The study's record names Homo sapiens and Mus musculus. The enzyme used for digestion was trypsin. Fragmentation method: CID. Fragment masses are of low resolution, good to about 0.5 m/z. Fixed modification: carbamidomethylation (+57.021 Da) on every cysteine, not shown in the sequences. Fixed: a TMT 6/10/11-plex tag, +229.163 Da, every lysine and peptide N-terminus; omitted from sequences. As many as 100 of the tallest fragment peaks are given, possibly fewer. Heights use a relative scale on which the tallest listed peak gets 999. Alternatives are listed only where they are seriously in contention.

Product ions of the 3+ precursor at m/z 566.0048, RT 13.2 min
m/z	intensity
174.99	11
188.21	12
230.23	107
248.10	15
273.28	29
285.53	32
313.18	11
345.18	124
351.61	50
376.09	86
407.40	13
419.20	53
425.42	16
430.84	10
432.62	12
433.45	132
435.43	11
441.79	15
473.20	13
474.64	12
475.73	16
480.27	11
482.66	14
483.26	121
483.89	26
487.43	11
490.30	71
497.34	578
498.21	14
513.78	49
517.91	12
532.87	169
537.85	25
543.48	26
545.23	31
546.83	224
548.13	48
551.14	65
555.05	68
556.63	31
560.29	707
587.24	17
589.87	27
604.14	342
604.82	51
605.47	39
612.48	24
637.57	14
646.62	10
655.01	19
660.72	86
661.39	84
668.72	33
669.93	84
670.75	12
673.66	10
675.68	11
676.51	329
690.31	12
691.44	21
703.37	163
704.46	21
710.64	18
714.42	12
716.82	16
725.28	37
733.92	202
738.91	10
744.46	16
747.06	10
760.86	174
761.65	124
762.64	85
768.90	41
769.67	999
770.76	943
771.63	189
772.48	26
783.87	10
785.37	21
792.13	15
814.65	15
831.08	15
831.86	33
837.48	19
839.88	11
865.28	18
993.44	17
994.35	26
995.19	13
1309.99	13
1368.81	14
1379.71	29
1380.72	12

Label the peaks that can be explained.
[(376.09, "y1"), (490.30, "y2"), (703.37, "y4"), (676.51, "y7++"), (345.18, "b1"), (433.45, "b3++"), (497.34, "b4++"), (546.83, "b5++"), (660.72, "b7++"), (537.85, "b5-H2O++"), (604.14, "b6++ or y3"), (560.29, "precursor-H2O+++"), (704.46, "y4 13C")]

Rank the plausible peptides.
DKYQVNNK
Estimated probability: 0.99

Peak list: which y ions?
y1, y2, y4 and y7.

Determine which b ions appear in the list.
b1, b3, b4, b5 and b7.

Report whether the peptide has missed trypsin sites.
1 missed: after K2.

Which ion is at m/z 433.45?
m/z 433.45, ion b3++, the first 3 residues (DKY), charge 2+.